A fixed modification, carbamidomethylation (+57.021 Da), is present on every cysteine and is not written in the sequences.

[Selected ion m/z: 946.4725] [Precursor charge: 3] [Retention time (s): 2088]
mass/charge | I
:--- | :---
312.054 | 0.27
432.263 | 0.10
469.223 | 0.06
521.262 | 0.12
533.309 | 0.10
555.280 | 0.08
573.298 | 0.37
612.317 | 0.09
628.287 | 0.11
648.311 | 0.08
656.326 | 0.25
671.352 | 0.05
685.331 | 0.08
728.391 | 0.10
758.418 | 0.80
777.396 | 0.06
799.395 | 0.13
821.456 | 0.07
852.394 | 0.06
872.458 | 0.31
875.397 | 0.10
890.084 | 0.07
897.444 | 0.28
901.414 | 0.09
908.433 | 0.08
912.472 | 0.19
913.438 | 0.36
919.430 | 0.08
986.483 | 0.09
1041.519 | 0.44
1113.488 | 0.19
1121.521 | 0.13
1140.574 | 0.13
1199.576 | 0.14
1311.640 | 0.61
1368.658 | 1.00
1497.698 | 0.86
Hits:
1. GSNSKVPEIEVTVEGPNNNNPQTSAVR [near certain]
Elemental formula: C117H193N37O45
Backbone bonds with an ion: 13 of 26
Protein match: General transcription factor II-I (GTF2I, P78347)
Protein positions: 676-702
Ions assigned: {"y4": 432.263, "y5": 533.309, "y7": 758.418, "y8": 872.458, "y9": 986.483, "y12": 1311.640, "y12++": 656.326, "y13": 1368.658, "y14": 1497.698, "b6": 573.298, "b8": 799.395, "b9": 912.472, "b10": 1041.519, "b10++": 521.262, "b11": 1140.574, "b6-H2O": 555.280, "b12-H2O++": 612.317}

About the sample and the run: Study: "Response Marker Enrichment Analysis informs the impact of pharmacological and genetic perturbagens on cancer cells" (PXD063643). The analysed material came from Homo sapiens. Recorded for this sample: strain: P31/FUJ; material: acute myeloid leukaemia cell line cells; health: acute myeloid leukaemia; treatment: cytarabine; dose: 2 µM; time: 6 h; extract: phosphopeptide enrichment (TiO2). Digest: trypsin. Acquisition was done on Q Exactive.